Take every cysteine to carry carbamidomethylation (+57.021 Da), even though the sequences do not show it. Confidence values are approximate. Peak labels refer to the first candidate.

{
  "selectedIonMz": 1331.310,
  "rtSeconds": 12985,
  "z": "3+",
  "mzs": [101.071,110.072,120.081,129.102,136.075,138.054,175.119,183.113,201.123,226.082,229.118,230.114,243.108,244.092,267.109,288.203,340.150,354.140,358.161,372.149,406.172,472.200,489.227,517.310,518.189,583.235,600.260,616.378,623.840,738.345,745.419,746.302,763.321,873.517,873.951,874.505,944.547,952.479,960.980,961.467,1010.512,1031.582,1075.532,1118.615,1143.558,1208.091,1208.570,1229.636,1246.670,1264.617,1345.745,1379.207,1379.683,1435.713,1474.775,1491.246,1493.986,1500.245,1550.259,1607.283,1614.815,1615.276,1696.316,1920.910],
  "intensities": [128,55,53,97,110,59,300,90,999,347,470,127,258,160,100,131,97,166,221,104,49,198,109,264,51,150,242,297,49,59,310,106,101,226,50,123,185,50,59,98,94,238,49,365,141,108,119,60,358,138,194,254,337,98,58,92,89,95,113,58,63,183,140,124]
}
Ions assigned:
175.119 → y1
288.203 → y2
517.310 → y4
616.378 → y5
745.419 → y6
873.517 → y7
944.547 → y8
1031.582 → y9
1118.615 → y10
1246.670 → y11
623.840 → y11++
1345.745 → y12
1474.775 → y13
873.951 → y16++
960.980 → y18++
1010.512 → y19++
1143.558 → y21++
1208.091 → y22++
1264.617 → y23++
1379.207 → y25++
1435.713 → y26++
1550.259 → y28++
1614.815 → y29++
1696.316 → y30++
229.118 → b2
358.161 → b3
472.200 → b4
600.260 → b5
763.321 → b6
1229.636 → y11-NH3
952.479 → y18-NH3++
1491.246 → y27-NH3++
340.150 → b3-H2O
583.235 → b5-NH3
746.302 → b6-NH3
201.123 → a2
226.082 → internal EN-H2O
230.114 → internal TQ
243.108 → internal NQ
244.092 → internal EN
267.109 → internal EH
354.140 → internal ENQ-H2O
372.149 → internal ENQ
406.172 → internal NQY
101.071 → immonium Q
110.072 → immonium H
136.075 → immonium Y
Putative peptide: DIENQYETQITQIEHEVSSSGQEVQSSAKEVTQLR as its M+1 isotope
Match confidence: 0.85
Could also be: none in contention
Modified residues: none | Share of listed intensity explained: 83% | From protein: Keratin, type I cytoskeletal 9 (KRT9, P35527) | Residues: 340-374 | Order not shown by the fragments: D1-I2, T8-Q9, T11-Q12, H15-E16, S20-Q22, T32-Q33

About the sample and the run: Sample species: Homo sapiens. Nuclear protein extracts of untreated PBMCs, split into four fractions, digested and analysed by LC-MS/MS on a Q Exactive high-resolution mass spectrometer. Sample details: material: peripheral blood mononuclear cells; treatment: untreated control; extract: nuclear proteins; method: Q Exactive LC-MS/MS. Protease used: trypsin. The experiment used HCD for fragmentation.